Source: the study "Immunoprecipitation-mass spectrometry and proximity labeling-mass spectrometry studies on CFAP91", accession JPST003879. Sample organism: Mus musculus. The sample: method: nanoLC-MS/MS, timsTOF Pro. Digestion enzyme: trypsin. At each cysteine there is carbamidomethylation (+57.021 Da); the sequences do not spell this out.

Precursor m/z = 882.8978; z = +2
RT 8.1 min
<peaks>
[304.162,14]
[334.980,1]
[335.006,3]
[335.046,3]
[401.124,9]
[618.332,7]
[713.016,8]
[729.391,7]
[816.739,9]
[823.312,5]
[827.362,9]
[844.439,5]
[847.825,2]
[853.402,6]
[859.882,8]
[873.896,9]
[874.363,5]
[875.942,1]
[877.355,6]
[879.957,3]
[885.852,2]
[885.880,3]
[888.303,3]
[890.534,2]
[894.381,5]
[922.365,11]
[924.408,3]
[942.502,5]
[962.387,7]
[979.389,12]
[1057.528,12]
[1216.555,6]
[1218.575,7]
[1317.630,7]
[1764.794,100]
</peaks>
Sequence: CSSITCNVGGPTNLER - 90%
Elemental formula: C69H117N23O27S2; Calculated monoisotopic mass: 1763.7931 Da; Precursor mass error: -6.8 ppm; Backbone bonds with an ion: 7 of 15; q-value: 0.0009; Neutral mass: 1763.781 Da; Peptide ends: one end was not made by the enzyme
Peaks accounted for:
* 1764.794 = prec
* 304.162 = y2
* 979.389 = b9
* 922.365 = b8
* 873.896 = prec-H2O^2
* 962.387 = b9-NH3
* 1317.630 = y12
* 729.391 = y6
* 1216.555 = y11
* 823.312 = b7
* 942.502 = y9
* 894.381 = a8